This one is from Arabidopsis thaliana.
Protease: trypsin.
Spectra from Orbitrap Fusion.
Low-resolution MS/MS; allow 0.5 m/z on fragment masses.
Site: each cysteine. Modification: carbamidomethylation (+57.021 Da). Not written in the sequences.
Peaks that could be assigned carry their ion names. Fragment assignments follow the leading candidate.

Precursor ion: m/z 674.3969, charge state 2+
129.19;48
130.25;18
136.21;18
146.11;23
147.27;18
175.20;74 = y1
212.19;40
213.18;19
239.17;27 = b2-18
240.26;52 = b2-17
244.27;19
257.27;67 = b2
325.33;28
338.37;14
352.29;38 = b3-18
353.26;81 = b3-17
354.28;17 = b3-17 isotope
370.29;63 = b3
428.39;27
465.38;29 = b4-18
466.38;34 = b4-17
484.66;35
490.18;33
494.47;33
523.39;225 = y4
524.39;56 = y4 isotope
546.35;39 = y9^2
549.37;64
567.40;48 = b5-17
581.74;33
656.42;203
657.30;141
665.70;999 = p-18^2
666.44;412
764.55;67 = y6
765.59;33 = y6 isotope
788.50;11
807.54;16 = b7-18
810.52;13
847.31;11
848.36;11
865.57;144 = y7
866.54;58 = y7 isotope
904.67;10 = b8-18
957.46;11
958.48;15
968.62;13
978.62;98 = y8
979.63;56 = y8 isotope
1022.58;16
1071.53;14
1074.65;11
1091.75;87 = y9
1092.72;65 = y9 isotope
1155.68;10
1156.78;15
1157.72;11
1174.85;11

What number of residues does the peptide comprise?
It has 11 residues.

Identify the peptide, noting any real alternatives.
QQLLTLKPNHR
Confidence in the match: 99%
Other contenders: nothing close

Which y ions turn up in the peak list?
y1, y4, y6, y7, y8 and y9.

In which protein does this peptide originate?
N-terminal acetyltransferase A complex auxiliary subunit NAA15 (NAA15, Q8VZM1), residues 135 to 145; the same sequence is also encoded elsewhere (other genes: 2).

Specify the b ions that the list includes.
b2 and b3.

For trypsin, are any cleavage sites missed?
None.